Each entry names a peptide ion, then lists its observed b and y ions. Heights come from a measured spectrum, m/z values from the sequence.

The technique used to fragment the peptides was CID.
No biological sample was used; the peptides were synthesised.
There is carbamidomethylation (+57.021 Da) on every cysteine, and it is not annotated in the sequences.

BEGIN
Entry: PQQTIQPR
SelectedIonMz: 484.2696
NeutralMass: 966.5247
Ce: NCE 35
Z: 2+
m/e;abundance;label
175.119;50;y1
226.119;390;b2
257.161;10;y4++
272.172;280;y2
307.685;10;y5++
354.177;270;b3
371.714;20;y6++
400.230;310;y3
435.743;110;y7++
455.225;90;b4
513.314;130;y4
568.309;70;b5
614.362;270;y5
696.367;100;b6
742.421;999;y6
793.420;20;b7
870.479;40;y7
END

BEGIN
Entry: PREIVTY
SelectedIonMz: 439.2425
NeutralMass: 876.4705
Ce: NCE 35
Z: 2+
m/e;abundance;label
182.081;500;y1
254.161;20;b2
283.129;739;y2
298.182;20;b5++
348.706;280;b6++
382.197;50;y3
383.204;20;b3
496.288;160;b4
595.356;999;b5
696.404;879;b6
END

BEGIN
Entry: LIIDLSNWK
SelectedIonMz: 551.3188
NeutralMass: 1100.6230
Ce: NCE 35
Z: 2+
m/e;abundance;label
227.175;276;b2
333.192;34;y2
340.259;69;b3
438.235;103;y7++
447.235;69;y3
455.286;69;b4
534.267;138;y4
568.370;69;b5
647.351;69;y5
655.403;69;b6
762.378;241;y6
875.462;999;y7
END

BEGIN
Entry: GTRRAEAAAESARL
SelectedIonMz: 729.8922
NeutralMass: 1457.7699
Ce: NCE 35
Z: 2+
m/e;abundance;label
315.178;20;b3
446.272;100;y4
471.279;20;b4
507.260;30;b10++
542.316;40;b5
572.807;80;y11++
586.294;30;b12++
646.352;40;y6
650.858;30;y12++
664.345;999;b13++
671.358;30;b6
701.381;20;y13++
788.426;90;y8
884.470;20;b9
917.469;30;y9
988.506;60;y10
1013.512;90;b10
1144.607;40;y11
END

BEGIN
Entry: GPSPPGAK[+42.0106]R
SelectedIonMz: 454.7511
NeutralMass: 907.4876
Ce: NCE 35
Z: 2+
m/e;abundance;label
155.081;20;b2
242.114;60;b3
285.672;50;y5++
334.198;999;y6++
339.166;20;b4
345.224;10;y2
377.714;150;y7++
426.240;20;y8++
436.219;10;b5
473.283;50;y4
570.336;180;y5
667.389;200;y6
734.383;10;b8
754.421;80;y7
END

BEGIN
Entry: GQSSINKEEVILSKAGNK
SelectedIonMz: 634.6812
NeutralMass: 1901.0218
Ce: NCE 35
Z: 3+
m/e;abundance;label
186.087;30;b2
195.111;10;y4++
259.158;20;y5++
261.156;60;y2
273.119;40;b3
302.674;50;y6++
318.177;40;y3
358.190;50;b7++
359.216;100;y7++
360.151;30;b4
389.214;100;y4
415.758;80;y8++
422.712;20;b8++
465.293;80;y9++
473.235;40;b5
487.233;50;b9++
517.309;90;y5
529.814;60;y10++
536.767;70;b10++
587.278;100;b6
593.309;90;b11++
594.335;120;y11++
604.341;330;y6
649.851;30;b12++
658.383;30;y12++
693.367;40;b13++
715.373;290;b7
717.425;220;y7
757.415;90;b14++
771.946;190;y14++
792.933;60;b15++
815.462;500;y15++
821.444;120;b16++
830.509;280;y8
844.416;90;b8
858.978;999;y16++
878.465;110;b17++
929.578;20;y9
973.458;30;b9
1058.620;20;y10
1072.527;40;b10
1185.611;10;b11
END

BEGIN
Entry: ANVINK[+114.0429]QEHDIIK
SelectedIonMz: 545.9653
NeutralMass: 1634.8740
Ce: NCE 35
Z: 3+
m/e;abundance;label
186.087;110;b2
285.156;80;b3
373.281;10;y3
398.240;10;b4
488.308;10;y4
562.807;40;y8++
619.828;420;y9++
625.367;20;y5
632.307;20;b10++
676.370;999;y10++
688.849;10;b11++
725.904;799;y11++
745.392;20;b12++
754.421;20;b6
782.926;70;y12++
END

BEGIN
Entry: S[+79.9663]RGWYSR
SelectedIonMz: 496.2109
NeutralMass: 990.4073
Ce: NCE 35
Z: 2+
m/e;abundance;label
175.119;130;y1
262.151;100;y2
284.107;10;b4++
324.107;90;b2
334.661;20;y5++
381.128;20;b3
409.155;20;b6++
412.712;999;y6++
425.214;200;y3
567.208;60;b4
611.294;40;y4
668.315;270;y5
730.271;50;b5
817.303;40;b6
END

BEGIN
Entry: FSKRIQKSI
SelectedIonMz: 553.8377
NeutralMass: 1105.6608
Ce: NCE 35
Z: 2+
m/e;abundance;label
219.134;20;y2
235.108;20;b2
347.229;70;y3
436.787;70;y7++
444.774;999;b7++
480.303;80;y8++
488.290;300;b8++
519.304;50;b4
588.372;10;y5
632.388;40;b5
744.473;40;y6
760.446;190;b6
872.568;20;y7
888.541;80;b7
END

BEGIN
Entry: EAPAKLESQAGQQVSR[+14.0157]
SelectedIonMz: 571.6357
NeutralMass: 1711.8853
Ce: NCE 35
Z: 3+
m/e;abundance;label
189.135;119;y1
201.087;71;b2
252.150;95;y4++
276.167;881;y2
316.180;238;y5++
344.690;309;y6++
369.177;95;b4
375.235;928;y3
380.209;476;y7++
413.719;167;b8++
444.238;119;y8++
477.748;48;b9++
487.754;642;y9++
497.272;48;b5
503.294;904;y4
513.267;190;b10++
541.777;143;b11++
552.276;95;y10++
605.807;119;b12++
608.818;143;y11++
631.352;452;y5
669.836;190;b13++
672.865;95;y12++
688.374;951;y6
719.370;262;b14++
739.398;48;b7
756.910;999;y14++
759.411;357;y7
762.886;48;b15++
826.430;48;b8
954.489;24;b9
1082.548;24;b11
END

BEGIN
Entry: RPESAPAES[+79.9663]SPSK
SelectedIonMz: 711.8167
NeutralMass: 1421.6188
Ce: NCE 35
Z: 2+
m/e;abundance;label
234.145;40;y2
254.161;999;b2
331.198;400;y3
355.185;10;b7++
357.639;40;y6++
383.204;260;b3
393.157;20;y7++
418.230;609;y4
419.706;120;b8++
441.684;40;y8++
470.236;270;b4
477.202;20;y9++
520.718;50;y10++
541.273;769;b5
546.721;140;b10++
585.228;400;y5
595.248;100;b11++
633.766;360;y12++
638.326;130;b6
785.308;110;y7
838.405;579;b8
882.360;549;y8
953.398;90;y9
1005.404;40;b9
1040.430;380;y10
1092.436;70;b10
1169.472;559;y11
1189.489;50;b11
1266.525;120;y12
1276.521;40;b12
END

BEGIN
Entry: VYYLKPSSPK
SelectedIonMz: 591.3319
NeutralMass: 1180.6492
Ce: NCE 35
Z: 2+
m/e;abundance;label
244.166;70;y2
263.139;260;b2
322.192;20;y6++
331.198;30;y3
426.202;450;b3
460.266;999;y8++
469.753;20;b8++
515.282;689;y5
539.286;110;b4
541.798;529;y9++
643.377;519;y6
667.381;30;b5
756.461;490;y7
851.466;10;b7
919.525;769;y8
938.498;100;b8
1082.588;30;y9
END

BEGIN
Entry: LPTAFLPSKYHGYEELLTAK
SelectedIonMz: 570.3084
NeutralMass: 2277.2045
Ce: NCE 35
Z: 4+
m/e;abundance;label
211.144;73;b2
319.198;49;y3
432.282;73;y4
483.761;73;y8++
512.271;49;y9++
513.600;219;y13+++
530.297;97;b5
535.608;49;b14+++
545.366;244;y5
545.951;219;y14+++
583.645;24;y15+++
628.345;49;b11++
632.668;49;y16+++
643.381;49;b6
656.347;49;y17+++
656.856;219;b12++
674.408;73;y6
687.695;24;b18+++
690.030;950;y18+++
711.374;24;b19+++
722.381;999;y19+++
769.896;49;y13++
803.451;122;y7
818.422;560;y14++
867.430;49;b15++
874.965;49;y15++
923.972;24;b16++
948.499;49;y16++
984.017;49;y17++
END

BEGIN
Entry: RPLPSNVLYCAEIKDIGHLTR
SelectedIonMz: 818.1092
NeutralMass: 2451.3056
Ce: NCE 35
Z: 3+
m/e;abundance;label
254.161;30;b2
263.658;10;y4++
276.167;50;y2
367.245;100;b3
382.724;40;b7++
389.251;110;y3
406.225;60;y7++
439.266;30;b8++
470.272;150;y8++
520.798;120;b9++
526.310;300;y4
551.330;30;b5
583.331;549;y5
591.336;90;y10++
600.813;110;b10++
626.854;140;y11++
636.332;140;b11++
665.373;120;b6
696.415;999;y6
700.853;240;b12++
706.869;140;y12++
757.395;80;b13++
764.441;420;b7
788.401;330;y13++
811.442;869;y7
821.443;10;b14++
844.943;70;y14++
877.525;450;b8
878.956;769;b15++
894.477;90;y15++
935.498;200;b16++
939.537;709;y8
951.499;70;y16++
964.009;80;b17++
995.015;30;y17++
1032.538;290;b18++
1040.589;360;b9
1043.541;190;y18++
1052.621;270;y9
1089.080;140;b19++
1100.083;40;y19++
1139.604;210;b20++
1148.609;390;y20++
1181.664;200;y10
1200.619;120;b10
1252.701;210;y11
1271.656;120;b11
1400.699;420;b12
1412.731;90;y12
1513.783;180;b13
1575.795;40;y13
1641.878;20;b14
END